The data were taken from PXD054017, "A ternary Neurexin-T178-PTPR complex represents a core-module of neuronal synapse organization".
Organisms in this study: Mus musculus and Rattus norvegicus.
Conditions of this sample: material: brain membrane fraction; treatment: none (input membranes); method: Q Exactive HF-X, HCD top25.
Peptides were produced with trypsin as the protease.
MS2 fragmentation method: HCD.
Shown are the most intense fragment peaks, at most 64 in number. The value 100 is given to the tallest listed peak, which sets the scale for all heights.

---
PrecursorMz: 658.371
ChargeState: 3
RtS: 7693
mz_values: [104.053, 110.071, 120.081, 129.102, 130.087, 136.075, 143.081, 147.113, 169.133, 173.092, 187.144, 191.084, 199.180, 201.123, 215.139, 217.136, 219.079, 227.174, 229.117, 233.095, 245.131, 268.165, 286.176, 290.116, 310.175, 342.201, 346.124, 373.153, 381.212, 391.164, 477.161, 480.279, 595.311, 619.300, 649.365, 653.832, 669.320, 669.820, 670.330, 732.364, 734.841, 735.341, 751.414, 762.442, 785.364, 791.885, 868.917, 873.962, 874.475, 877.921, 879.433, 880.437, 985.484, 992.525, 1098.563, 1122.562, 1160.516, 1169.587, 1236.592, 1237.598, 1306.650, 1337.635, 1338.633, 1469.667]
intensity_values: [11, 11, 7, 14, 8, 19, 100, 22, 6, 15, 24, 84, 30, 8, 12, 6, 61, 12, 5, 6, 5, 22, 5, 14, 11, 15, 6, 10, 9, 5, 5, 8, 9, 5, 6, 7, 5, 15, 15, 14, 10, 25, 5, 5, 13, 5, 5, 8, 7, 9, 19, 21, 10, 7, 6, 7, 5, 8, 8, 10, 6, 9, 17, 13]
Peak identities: {"110.071": "imm. H", "129.102": "y1-H2O", "130.087": "y1-NH3", "136.075": "imm. Y", "147.113": "y1", "199.180": "a2", "227.174": "b2", "342.201": "b3", "653.832": "y12^2", "670.330": "y6", "785.364": "y7", "873.962": "y16^2", "874.475": "y16^2 13C", "880.437": "y8-H2O", "985.484": "y9", "1098.563": "y10", "1306.650": "y12"}
Putative peptide: ILDLLVHAISIN[+0.9840]SAYTTK 99%
Formula: C90H149N21O28 | Calculated monoisotopic mass: 1972.0881 Da | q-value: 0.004